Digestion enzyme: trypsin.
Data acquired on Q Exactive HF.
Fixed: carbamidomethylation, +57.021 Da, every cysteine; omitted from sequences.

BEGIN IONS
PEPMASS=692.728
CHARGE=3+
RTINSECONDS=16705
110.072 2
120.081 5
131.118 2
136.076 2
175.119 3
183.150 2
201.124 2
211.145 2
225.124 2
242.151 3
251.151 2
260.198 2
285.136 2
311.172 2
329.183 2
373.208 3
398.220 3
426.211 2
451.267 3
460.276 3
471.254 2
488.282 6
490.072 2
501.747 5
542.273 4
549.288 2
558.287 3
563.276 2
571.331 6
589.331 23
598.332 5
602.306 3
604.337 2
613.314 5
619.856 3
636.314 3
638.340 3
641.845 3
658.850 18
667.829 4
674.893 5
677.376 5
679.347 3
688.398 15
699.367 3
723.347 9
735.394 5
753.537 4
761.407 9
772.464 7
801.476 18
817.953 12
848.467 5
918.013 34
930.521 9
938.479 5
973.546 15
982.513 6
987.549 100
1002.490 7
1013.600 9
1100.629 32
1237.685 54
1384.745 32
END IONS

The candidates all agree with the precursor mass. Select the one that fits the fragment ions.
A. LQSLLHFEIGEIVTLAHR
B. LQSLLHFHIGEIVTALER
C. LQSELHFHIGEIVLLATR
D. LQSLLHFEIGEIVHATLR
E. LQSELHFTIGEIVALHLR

(B)

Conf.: secure
Assignments: Imm-H at 110.072, Imm-F at 120.081, y1 at 175.119, internal-SL at 201.124, b2-NH3 at 225.124, b2 at 242.151, internal-LH at 251.151, internal-HF at 285.136, b3-H2O at 311.172, b3 at 329.183, internal-LHF at 398.220, internal-SLLH at 451.267, y4-NH3 at 471.254, y4 at 488.282, y5-H2O at 571.331, y5 at 589.331, b11(2+) at 638.340, y6 at 688.398, y13(2+) at 761.407, y7 at 801.476, y14(2+) at 817.953, y16(2+) at 918.013, y8 at 930.521, y17-NH3(2+) at 973.546, y9 at 987.549, y10 at 1100.629, y11 at 1237.685, y12 at 1384.745